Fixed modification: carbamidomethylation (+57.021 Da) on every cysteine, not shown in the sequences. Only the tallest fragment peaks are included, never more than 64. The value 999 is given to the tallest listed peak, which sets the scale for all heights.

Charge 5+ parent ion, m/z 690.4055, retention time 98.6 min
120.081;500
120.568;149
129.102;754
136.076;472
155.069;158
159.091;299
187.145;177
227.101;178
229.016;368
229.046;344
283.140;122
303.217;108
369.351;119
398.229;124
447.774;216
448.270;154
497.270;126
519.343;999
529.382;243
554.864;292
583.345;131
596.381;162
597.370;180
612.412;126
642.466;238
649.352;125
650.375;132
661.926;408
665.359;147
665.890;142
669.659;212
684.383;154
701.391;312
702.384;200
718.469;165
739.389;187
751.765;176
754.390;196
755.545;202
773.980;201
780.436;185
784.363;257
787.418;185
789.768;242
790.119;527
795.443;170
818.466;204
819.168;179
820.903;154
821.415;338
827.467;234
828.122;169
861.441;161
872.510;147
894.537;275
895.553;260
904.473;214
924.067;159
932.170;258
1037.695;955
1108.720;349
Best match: KKPEIAQVIASYTATGPEQLTLAPGQLILIRK (strong, 90%)
Formula: C157H267N41O45
Theoretical neutral mass: 3446.9865 Da
Matched intensity: 47%
Backbone bonds with an ion: 14 of 31
Protein: Intersectin-1 (ITSN1, Q15811)
Protein positions: 1074-1105
Protein's organism: Homo sapiens
Neutral mass: 3446.991 Da
Fragment matches: 303.217 is y(2), 529.382 is y(4), 642.466 is y(5), 755.545 is y(6), 1037.695 is y(9), 519.343 is y(9)++, 1108.720 is y(10), 554.864 is y(10)++, 661.926 is y(12)++, 718.469 is y(13)++, 895.553 is y(16)++, 597.370 is y(16)+++, 924.067 is y(17)++, 129.102 is b(2)++, 596.381 is b(5), 894.537 is b(8), 447.774 is b(8)++, 583.345 is b(11)++, 773.980 is y(14)-NH3++, 650.375 is b(6)-NH3, 227.101 is PE internal, 283.140 is PGQ internal, 136.076 is Imm-Y

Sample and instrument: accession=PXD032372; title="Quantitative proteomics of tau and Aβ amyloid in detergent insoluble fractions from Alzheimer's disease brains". The analysed material came from Homo sapiens. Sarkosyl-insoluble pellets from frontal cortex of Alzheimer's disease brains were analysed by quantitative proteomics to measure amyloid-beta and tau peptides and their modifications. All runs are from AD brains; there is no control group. Experimental condition: material: frontal cortex; clinical group: Alzheimer's disease. Digestion was done with Lys-N. Fragmentation: HCD; instrument: Orbitrap Eclipse.